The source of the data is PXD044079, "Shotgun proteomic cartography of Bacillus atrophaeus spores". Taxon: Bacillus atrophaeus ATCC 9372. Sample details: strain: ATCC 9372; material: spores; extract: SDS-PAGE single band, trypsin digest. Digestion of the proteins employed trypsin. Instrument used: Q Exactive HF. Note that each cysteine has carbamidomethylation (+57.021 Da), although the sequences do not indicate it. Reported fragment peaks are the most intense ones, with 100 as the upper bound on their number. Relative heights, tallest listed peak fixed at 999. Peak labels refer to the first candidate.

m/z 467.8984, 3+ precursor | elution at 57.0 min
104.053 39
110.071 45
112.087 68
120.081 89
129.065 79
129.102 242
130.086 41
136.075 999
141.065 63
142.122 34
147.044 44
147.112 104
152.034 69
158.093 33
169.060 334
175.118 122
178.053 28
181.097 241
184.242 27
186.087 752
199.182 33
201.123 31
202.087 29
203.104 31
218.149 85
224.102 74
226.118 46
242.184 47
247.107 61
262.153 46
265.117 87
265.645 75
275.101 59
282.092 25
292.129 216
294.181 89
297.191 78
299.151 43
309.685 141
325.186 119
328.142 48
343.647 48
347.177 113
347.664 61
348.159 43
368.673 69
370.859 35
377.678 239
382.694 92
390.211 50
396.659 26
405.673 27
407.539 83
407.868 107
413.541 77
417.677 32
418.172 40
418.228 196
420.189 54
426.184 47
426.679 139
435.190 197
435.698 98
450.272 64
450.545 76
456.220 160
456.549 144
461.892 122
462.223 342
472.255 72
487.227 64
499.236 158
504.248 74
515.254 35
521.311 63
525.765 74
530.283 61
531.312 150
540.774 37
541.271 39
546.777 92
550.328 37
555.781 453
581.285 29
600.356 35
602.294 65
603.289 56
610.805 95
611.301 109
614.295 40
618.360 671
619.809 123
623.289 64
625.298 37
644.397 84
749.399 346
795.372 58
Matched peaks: 112.087 R-NH3 immonium, 136.075 Y immonium, 158.093 y1-NH3, 175.118 y1, 262.153 y2, 275.101 b2-NH3, 292.129 b2, 343.647 b5 2+, 370.859 y9 3+, 390.211 y3, 413.541 y10 3+, 426.184 y7-H2O 2+, 426.679 y7-NH3 2+, 435.190 y7 2+, 461.892 prec-H2O 3+, 462.223 prec-NH3 3+, 487.227 y4-NH3, 499.236 y8 2+, 504.248 y4, 546.777 y9-H2O 2+, 555.781 y9 2+, 610.805 y10-H2O 2+, 611.301 y10-NH3 2+, 614.295 b10 2+, 619.809 y10 2+
Likeliest peptide: YQIKDVINQSR, carrying a calcium ion in place of two protons (+37.947 Da) at an undetermined site, 90%
Protein match: NAD-disulfide oxidoreductase (BATR1942_13880, A0ABM5M0M1)
Position in protein: 65-75
Organism: Bacillus atrophaeus
Measured neutral mass: 1400.673 Da